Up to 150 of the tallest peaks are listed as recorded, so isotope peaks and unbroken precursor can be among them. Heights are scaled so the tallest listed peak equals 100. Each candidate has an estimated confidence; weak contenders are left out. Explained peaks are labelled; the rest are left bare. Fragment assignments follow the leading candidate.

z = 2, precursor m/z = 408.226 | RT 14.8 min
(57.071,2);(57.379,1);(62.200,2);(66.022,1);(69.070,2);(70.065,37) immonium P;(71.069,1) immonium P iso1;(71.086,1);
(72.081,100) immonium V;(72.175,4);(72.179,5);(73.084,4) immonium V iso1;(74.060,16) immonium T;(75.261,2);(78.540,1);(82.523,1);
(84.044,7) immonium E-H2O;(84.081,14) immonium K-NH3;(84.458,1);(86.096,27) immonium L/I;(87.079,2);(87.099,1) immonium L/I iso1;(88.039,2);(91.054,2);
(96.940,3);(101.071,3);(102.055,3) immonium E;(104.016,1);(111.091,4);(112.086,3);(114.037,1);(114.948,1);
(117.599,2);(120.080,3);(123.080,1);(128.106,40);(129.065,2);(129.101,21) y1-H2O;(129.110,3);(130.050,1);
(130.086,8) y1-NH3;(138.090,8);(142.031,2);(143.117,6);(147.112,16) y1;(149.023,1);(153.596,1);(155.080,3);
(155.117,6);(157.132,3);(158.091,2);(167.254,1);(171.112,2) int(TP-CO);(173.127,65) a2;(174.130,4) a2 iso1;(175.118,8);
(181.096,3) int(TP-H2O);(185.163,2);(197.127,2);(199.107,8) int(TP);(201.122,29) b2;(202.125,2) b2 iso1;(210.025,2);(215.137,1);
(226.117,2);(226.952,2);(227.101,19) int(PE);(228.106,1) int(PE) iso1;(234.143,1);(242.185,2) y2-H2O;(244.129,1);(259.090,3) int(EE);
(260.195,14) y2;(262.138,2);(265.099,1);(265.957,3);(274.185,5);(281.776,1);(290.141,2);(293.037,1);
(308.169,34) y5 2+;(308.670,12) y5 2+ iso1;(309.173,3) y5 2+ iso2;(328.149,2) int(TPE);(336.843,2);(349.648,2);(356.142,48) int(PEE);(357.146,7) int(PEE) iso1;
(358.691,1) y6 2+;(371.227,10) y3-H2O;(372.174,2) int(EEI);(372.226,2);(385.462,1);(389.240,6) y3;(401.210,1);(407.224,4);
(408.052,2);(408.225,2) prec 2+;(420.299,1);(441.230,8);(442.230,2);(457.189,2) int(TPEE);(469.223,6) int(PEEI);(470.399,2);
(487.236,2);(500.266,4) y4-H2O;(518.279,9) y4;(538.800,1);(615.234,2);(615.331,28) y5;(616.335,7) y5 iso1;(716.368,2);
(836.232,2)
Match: VTPEEIK 0.99
Modifications: none
Elemental formula: C36H62N8O13
Calculated monoisotopic mass: 814.4436 Da
Share of listed intensity explained: 74%
Bonds covered: 6 of 6
Protein match: Histidinol dehydrogenase (hisD, A0A0K2G8J1)
Residues: 67-73
Observed mass: 814.437 Da
Residues the ladder does not order: none

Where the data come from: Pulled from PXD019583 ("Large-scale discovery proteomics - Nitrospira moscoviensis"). Organism of origin: Nitrospira moscoviensis. Conditions of this sample: run type: fraction series; strain: M-1; genome: NZ_CP011801.1; material: cells; medium: NOB mineral salts medium with nitrite; setting: membrane bioreactor, steady state; extract: soluble protein fraction, high pH reversed-phase fractionated; fraction: high pH fraction 1. Protease for the digest: trypsin. Instrument of acquisition: Q Exactive.